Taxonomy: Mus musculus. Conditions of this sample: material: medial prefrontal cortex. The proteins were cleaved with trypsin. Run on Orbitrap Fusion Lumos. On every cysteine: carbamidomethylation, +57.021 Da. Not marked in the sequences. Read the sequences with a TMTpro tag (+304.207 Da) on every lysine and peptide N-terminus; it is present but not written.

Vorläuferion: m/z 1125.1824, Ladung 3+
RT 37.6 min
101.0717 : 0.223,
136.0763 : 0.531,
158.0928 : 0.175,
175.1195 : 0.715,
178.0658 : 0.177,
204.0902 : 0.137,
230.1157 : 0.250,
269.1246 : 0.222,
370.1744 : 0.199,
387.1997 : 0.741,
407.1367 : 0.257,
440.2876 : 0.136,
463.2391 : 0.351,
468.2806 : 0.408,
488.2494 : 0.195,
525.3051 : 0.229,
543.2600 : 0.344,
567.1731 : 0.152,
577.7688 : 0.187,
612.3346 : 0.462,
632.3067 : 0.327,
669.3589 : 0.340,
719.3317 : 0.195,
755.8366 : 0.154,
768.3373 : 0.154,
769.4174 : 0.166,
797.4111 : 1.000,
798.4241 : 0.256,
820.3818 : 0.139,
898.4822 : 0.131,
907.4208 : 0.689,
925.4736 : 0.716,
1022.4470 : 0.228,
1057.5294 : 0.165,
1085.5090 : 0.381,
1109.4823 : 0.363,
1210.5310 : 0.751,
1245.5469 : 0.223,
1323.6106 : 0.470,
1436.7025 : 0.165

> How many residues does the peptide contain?
Peptide length = 29 residues.

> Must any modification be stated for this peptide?
None to report.

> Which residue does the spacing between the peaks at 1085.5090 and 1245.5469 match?
A gap of 160.0379 fits cysteine (C) with carbamidomethylation, residue mass 160.0306.

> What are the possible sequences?
YGSGQQCCYTAAGTQLLTSDSTSGSTPDR
Confidence in the match: 0.99
Next best: none found

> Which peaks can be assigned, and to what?
101.0717 -> immonium Q, 136.0763 -> immonium Y, 158.0928 -> y1-NH3, 175.1195 -> y1, 230.1157 -> int(TQ), 370.1744 -> y3-NH3, 387.1997 -> y3, 440.2876 -> a1, 468.2806 -> b1, 488.2494 -> y4, 525.3051 -> b2, 612.3346 -> b3, 632.3067 -> y6, 669.3589 -> b4, 719.3317 -> y7, 769.4174 -> a5, 797.4111 -> b5, 820.3818 -> y8, 907.4208 -> y9, 925.4736 -> b6, 1022.4470 -> y10, 1085.5090 -> b7, 1109.4823 -> y11, 1210.5310 -> y12, 1245.5469 -> b8, 1323.6106 -> y13, 1436.7025 -> y14

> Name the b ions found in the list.
b1, b2, b3, b4, b5, b6, b7 and b8.

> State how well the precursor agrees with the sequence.
The m/z should be 1125.1792 in theory, so the error is +2.8 ppm.

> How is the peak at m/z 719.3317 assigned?
m/z 719.3317 = y7; the last 7 residues (SGSTPDR), charge 1+.